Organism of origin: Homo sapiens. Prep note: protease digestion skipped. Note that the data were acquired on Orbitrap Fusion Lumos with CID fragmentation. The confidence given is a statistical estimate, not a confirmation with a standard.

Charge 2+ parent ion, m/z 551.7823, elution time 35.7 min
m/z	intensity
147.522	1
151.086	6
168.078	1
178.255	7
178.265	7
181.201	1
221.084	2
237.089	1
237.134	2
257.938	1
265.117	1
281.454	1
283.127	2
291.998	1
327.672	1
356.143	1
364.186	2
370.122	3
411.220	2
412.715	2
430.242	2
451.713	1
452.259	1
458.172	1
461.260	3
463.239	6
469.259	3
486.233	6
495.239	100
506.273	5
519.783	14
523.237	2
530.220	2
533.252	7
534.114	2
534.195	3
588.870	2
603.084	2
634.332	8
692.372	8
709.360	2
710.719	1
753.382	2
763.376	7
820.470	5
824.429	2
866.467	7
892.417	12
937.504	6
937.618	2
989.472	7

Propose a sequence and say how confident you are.
IPEEQRIAM[Oxidation]
Est. probability: 99%

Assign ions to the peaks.
- y_2, 237.09
- y_4, 506.27
- y_5, 634.33
- y_6, 763.38
- y_7, 892.42
- y_8, 989.47
- y_8 2+, 495.24
- b_6, 753.38
- b_7, 866.47
- b_8, 937.50
- b_8 2+, 469.26
- y_8-CH4SO 2+, 463.24
- y_8-H2O 2+, 486.23
- precursor-CH4SO 2+, 519.78
- int. PEE, 356.14

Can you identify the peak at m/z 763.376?
What appears at m/z 763.376 is y_6, namely the last 6 residues (EQRIAM), charge 1+.

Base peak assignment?
The ion y_8 2+ accounts for m/z 495.239: the last 8 residues (PEEQRIAM), charge 2+.